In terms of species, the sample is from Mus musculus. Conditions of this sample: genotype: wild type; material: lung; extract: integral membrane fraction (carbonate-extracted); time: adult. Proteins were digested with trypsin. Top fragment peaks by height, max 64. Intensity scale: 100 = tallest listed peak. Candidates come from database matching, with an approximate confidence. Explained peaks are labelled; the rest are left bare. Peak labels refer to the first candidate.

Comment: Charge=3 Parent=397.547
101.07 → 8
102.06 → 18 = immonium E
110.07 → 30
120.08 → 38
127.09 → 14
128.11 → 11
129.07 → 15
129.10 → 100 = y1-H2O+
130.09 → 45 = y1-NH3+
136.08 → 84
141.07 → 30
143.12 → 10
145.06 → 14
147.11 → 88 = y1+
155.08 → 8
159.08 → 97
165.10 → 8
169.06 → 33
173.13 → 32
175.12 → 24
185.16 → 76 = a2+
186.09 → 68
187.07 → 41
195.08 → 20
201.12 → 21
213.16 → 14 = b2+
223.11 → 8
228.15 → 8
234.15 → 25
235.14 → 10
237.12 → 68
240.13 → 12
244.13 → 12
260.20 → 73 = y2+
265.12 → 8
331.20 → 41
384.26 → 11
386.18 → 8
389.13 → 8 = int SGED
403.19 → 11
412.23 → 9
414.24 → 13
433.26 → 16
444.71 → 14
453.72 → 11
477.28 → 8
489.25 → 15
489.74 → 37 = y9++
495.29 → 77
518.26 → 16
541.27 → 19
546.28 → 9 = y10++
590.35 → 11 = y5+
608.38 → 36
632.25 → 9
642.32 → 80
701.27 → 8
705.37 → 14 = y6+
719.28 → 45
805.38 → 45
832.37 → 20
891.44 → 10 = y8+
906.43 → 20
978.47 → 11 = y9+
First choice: VLSGEDKSN(deam)IK
Conf.: very strong
Alternatives: none found
Mods: deamidation on N9 | Elemental formula: C50H87N13O20 | Theoretical neutral mass: 1189.6190 Da | Matched intensity: 29% | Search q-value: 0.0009 | Residues whose order the peaks leave open: G4-E5, K7-N9